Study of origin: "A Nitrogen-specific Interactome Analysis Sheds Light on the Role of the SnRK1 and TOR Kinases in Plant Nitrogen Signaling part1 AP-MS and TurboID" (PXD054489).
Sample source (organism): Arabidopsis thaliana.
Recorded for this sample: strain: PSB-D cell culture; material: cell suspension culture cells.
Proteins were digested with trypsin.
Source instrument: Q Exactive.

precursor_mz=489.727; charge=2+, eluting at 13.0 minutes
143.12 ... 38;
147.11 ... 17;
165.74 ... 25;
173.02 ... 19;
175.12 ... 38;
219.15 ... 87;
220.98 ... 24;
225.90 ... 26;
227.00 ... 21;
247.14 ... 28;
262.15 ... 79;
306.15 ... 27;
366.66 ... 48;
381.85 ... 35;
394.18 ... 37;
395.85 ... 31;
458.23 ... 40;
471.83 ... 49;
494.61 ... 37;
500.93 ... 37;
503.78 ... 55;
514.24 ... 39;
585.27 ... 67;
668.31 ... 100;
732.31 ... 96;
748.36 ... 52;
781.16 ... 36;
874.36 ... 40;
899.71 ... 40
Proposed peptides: {"FVM[Oxidation]AHDSR": "99%"}
Modified residues: oxidation on M3
Calculated mass: 977.4389 Da
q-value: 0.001
Measured neutral mass: 977.439 Da
Residues whose order the peaks leave open: F1-V2, H5-D6
Fragment assignments:
143.12 ... 38 n/a;
147.11 ... 17 n/a;
165.74 ... 25 n/a;
173.02 ... 19 n/a;
175.12 ... 38 y1;
219.15 ... 87 a2;
220.98 ... 24 n/a;
225.90 ... 26 n/a;
227.00 ... 21 n/a;
247.14 ... 28 b2;
262.15 ... 79 y2;
306.15 ... 27 n/a;
366.66 ... 48 y6^2;
381.85 ... 35 n/a;
394.18 ... 37 b3;
395.85 ... 31 n/a;
458.23 ... 40 n/a;
471.83 ... 49 n/a;
494.61 ... 37 n/a;
500.93 ... 37 n/a;
503.78 ... 55 n/a;
514.24 ... 39 y4;
585.27 ... 67 y5;
668.31 ... 100 y6-CH4SO;
732.31 ... 96 y6;
748.36 ... 52 n/a;
781.16 ... 36 n/a;
874.36 ... 40 n/a;
899.71 ... 40 n/a